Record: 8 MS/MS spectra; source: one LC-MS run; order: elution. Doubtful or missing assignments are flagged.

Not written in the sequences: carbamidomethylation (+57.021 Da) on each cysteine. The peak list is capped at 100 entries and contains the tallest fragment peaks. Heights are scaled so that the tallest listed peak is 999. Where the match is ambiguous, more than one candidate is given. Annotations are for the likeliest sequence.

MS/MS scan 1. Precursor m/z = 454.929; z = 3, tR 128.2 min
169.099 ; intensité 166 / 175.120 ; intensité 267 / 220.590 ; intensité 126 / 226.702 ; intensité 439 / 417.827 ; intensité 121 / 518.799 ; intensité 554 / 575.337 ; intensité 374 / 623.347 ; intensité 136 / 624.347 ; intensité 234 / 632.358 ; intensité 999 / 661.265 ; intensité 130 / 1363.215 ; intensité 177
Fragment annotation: no ion series assigned
Proposed peptide: unknown
Measured neutral mass: 1361.765 Da

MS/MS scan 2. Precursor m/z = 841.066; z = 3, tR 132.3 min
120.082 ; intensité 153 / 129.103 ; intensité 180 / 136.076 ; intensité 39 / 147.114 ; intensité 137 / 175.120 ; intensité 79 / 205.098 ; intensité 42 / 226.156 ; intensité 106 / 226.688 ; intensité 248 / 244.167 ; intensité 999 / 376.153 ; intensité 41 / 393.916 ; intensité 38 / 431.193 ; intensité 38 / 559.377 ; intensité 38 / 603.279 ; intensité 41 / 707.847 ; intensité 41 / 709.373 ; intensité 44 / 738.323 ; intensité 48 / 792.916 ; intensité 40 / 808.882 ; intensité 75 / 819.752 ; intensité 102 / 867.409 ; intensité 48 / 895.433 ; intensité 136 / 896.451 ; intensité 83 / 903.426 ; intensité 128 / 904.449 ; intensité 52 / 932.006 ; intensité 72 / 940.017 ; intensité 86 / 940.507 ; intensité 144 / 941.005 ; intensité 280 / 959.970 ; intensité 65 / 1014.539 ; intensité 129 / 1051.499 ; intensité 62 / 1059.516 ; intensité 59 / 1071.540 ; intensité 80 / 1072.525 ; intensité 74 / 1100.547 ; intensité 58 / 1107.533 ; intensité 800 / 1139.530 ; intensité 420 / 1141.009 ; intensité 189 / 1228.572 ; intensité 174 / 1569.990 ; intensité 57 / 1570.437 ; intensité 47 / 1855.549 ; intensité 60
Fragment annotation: imm. F 120.08 | y1-H2O 129.10 | imm. Y 136.08 | y1 147.11 | FG internal 205.10 | y2-H2O 226.16 | y2 244.17 | y5 603.28 | b5 709.37 | b7 895.43 | b15++ 903.43 | b16++ 959.97 | b19++ 1139.53 | b10 1228.57
Proposed peptide: IREYFGEFGEIEAIELPM[Oxidation]DPK plus a sodium ion in place of a proton (+21.982 Da), site not determined
Confidence: 40%
Lower-ranked matches: something unlisted 60%
Measured neutral mass: 2520.176 Da

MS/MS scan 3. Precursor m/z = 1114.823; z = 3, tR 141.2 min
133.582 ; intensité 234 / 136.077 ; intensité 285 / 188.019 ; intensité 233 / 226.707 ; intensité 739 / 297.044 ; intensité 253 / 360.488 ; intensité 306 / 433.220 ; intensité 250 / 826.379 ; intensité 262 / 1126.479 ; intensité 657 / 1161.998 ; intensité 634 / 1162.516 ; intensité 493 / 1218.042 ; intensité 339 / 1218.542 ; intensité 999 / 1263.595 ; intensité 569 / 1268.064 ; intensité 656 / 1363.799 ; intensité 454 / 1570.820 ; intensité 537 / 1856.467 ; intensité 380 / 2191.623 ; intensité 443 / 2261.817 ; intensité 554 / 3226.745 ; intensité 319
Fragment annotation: no ion series assigned
Proposed peptide: unknown
Measured neutral mass: 3341.447 Da

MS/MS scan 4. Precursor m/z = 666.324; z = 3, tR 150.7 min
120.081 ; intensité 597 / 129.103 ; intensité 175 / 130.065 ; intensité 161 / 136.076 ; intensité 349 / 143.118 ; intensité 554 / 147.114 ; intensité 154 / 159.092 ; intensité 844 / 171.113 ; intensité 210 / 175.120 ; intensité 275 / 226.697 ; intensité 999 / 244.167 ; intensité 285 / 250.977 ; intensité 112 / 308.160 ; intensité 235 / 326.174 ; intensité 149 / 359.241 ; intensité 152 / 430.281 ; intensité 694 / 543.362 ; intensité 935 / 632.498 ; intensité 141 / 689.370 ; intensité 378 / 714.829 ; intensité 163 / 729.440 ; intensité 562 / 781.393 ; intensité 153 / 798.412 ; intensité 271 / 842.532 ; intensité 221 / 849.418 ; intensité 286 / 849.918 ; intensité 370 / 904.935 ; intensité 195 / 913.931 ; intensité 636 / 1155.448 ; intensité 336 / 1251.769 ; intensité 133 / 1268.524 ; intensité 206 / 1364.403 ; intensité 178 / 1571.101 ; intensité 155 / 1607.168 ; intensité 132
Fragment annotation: a2 143.12 | imm. W 159.09 | b2 171.11 | y1 175.12 | y3 359.24 | y4 430.28 | y5 543.36 | y12++ 689.37 | y6 729.44 | y7 842.53 | y14++ 849.42 | y14++ M+1 849.92 | y15-H2O++ 904.94 | y15++ 913.93 | b10 1155.45 | b11 1268.52
Proposed peptide: AVECCPTSVELWLALAR with a sodium ion in place of a proton (+21.982 Da) (unlocalised)
Confidence: 90%
Measured neutral mass: 1995.950 Da

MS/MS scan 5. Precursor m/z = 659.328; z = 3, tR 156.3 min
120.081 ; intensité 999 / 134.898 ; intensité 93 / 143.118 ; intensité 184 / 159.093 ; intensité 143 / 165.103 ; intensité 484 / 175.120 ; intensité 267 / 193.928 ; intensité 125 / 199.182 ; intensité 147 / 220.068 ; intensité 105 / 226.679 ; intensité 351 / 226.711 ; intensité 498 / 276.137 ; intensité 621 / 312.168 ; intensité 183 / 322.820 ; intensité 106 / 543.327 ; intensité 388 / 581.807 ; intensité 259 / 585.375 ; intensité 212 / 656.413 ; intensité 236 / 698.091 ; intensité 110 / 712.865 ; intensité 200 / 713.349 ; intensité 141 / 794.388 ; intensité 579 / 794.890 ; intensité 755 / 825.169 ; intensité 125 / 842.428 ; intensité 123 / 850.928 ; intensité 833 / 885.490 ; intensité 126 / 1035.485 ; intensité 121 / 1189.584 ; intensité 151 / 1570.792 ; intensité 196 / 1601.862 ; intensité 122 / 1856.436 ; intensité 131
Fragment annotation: imm. F 120.08 | y3++ 165.10 | y1 175.12 | b2 276.14 | y3-NH3 312.17 | y5 543.33 | y6 656.41 | y12++ 712.87 | y13++ 794.39 | y13++ M+1 794.89 | y14-NH3++ 842.43 | y14++ 850.93
Proposed peptide: FQIYFDNCPLLTIPGR with a sodium ion in place of a proton (+21.982 Da); the site is not settled
Confidence: 40%
Lower-ranked matches: something unlisted 60%
Measured neutral mass: 1974.962 Da

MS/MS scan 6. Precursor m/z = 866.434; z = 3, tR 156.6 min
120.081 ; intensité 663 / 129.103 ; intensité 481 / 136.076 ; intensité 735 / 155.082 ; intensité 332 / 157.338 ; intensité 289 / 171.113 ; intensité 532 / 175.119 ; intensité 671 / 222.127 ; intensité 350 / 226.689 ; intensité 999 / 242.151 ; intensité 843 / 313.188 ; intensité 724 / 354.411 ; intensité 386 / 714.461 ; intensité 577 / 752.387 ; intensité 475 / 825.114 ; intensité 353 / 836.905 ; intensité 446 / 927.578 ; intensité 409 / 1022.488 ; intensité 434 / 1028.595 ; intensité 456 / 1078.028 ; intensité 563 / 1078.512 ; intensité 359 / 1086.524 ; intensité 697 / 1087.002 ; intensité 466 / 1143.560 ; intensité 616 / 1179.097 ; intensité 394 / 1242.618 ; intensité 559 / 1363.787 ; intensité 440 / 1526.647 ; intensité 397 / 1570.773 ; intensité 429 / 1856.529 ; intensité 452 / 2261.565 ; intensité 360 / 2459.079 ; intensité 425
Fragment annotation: imm. Y 136.08 | b2 171.11 | y1 175.12 | b3 242.15 | b4 313.19 | y6 714.46 | y9 927.58 | y18++ 1022.49 | y19++ 1086.52 | y23++ 1242.62
Proposed peptide: IGAAIQEELGYNCQTGGVIAEILR and a sodium ion in place of a proton (+21.982 Da), position not fixed by the fragments
Confidence: 40%
Lower-ranked matches: something unlisted 60%
Measured neutral mass: 2596.280 Da

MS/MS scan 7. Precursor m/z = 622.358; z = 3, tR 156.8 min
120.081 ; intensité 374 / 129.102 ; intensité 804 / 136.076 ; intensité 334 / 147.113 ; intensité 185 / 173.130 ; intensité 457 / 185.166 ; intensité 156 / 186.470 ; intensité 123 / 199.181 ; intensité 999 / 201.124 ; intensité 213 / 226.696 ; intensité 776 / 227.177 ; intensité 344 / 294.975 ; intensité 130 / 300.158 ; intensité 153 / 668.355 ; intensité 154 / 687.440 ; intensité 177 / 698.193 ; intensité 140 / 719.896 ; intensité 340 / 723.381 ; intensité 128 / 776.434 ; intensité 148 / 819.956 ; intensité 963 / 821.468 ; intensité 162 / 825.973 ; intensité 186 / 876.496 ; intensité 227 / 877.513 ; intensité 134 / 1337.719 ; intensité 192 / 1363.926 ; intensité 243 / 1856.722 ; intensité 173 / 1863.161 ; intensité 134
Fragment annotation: y1-H2O 129.10 | y1 147.11 | a2 199.18 | b2 227.18 | IGE internal 300.16 | y6 687.44 | y13++ 719.90 | y14++ 776.43 | y15++ 819.96 | y16++ 876.50
Proposed peptide: ILSISADIETIGEILKK + a sodium ion in place of a proton (+21.982 Da) (site open)
Confidence: 40%
Lower-ranked matches: something unlisted 60%
Measured neutral mass: 1864.052 Da

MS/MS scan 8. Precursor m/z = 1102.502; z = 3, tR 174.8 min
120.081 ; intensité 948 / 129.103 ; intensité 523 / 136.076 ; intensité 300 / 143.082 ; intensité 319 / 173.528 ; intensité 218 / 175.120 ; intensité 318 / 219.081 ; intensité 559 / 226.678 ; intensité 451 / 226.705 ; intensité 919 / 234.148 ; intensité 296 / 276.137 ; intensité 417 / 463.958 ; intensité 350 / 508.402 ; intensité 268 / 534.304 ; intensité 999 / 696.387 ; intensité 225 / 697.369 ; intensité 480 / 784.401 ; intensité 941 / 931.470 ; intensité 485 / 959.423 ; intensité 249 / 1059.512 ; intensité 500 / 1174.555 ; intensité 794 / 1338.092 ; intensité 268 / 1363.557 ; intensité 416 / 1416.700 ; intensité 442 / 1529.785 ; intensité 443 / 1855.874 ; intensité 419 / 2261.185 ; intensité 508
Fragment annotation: imm. F 120.08 | imm. Y 136.08 | y1 175.12 | b2 219.08 | FQ internal 276.14 | y4 534.30 | y5 697.37 | y6 784.40 | y7 931.47 | y9 1174.56 | y11 1416.70 | y12 1529.79
Proposed peptide: SMFQSYWNEDMKEVIEIDQFSYPVYR at M+1
Confidence: 75%
Lower-ranked matches: SMFQSYWN[Deamidated]EDMKEVIEIDQFSYPVYR 10%; something unlisted 15%
Deamidation and a 13C precursor both add about 1 Da.
Measured neutral mass: 3304.484 Da (M+1 peak)

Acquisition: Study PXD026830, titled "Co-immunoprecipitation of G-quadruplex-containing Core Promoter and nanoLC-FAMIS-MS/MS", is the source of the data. The biological material was derived from Homo sapiens. The study asks how G-quadruplex structures in core promoter DNA influence transcription by identifying nuclear proteins that bind a biotin-labeled G4-forming core promoter DNA. Pull-downs with HEK293T nuclear extract were done with or without the G4-stabilizing ligand TMPyP4 (20 µM). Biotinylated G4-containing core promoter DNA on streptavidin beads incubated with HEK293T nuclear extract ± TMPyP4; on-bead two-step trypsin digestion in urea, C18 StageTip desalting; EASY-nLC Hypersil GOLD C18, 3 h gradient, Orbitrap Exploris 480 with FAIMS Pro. Sample details: strain: HEK293T; material: nuclear extract; extract: pull-down with biotinylated G4-containing core promoter DNA; treatment: TMPyP4; dose: 20 µM. The digest was prepared with trypsin. The spectra come from Orbitrap Exploris 480, and fragmentation was by HCD.